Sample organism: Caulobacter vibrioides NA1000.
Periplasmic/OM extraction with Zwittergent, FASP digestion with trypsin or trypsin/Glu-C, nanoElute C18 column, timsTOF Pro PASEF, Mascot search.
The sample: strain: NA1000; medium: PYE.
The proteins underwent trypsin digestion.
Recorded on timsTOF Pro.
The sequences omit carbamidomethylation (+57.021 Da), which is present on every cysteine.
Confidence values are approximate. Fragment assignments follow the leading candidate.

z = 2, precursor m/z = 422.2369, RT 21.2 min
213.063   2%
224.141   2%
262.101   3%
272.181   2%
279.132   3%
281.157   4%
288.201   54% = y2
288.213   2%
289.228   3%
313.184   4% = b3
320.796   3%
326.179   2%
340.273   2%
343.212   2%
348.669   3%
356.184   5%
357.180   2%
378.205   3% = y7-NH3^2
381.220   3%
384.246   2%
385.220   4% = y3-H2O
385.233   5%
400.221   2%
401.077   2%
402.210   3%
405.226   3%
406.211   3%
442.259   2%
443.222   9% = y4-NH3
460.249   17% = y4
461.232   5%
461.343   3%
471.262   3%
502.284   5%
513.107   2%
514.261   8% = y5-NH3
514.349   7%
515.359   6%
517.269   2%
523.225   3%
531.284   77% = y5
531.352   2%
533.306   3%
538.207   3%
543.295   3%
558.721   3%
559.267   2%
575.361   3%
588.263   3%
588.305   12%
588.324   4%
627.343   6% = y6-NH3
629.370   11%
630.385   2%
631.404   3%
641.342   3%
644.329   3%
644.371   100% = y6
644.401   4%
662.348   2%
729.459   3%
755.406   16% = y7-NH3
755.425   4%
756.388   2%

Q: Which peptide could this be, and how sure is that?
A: AQLAGDLR, probability 95%

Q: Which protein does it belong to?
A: Cytochrome c-type biogenesis protein (CCNA_02847, A0A0H3CAV2), residues 58 to 65.

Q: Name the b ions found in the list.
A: b3.